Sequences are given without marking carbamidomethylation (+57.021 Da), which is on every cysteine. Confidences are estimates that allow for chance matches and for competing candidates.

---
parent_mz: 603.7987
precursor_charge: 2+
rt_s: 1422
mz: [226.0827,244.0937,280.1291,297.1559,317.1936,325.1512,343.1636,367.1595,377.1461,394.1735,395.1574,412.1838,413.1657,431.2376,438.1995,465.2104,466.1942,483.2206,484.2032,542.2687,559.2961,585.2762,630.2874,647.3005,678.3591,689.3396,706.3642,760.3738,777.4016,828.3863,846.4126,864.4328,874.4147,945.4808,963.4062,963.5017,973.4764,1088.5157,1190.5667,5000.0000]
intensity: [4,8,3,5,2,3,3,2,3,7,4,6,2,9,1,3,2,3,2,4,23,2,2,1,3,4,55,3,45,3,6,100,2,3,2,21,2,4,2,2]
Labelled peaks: 317.1936 = y3+ +AAR; 431.2376 = y4+ +N; 559.2961 = y5+ +Q; 706.3642 = y6+ +F; 777.4016 = y7+ +A; 864.4328 = y8+ +S; 963.5017 = y9+ +V; 244.0937 = b2+ +EN; 343.1636 = b3+ +V; 542.2687 = y5-NH3+; 689.3396 = y6-NH3+; 760.3738 = y7-NH3+; 226.0827 = b2-H2O+; 325.1512 = b3-H2O+; 412.1838 = b4-H2O+; 413.1657 = b4-NH3+; 483.2206 = b5-H2O+; 484.2032 = b5-NH3+; 630.2874 = b6-H2O+
Candidates:
1. ENVSAFQNAAR - 99%
Modified residues: none; Elemental formula: C50H79N17O18; Precursor mass error: +3.3 ppm; Bonds covered: 7 of 10; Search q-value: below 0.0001; Measured neutral mass: 1205.583 Da; Order not shown by the fragments: E1-N2, A9-R11

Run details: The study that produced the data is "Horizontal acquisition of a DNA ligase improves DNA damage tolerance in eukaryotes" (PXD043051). The sample was obtained from Adineta vaga. The sample: material: whole animal soluble protein extract. Proteins were subjected to digestion with trypsin. The experiment used timsTOF Pro as its mass spectrometer.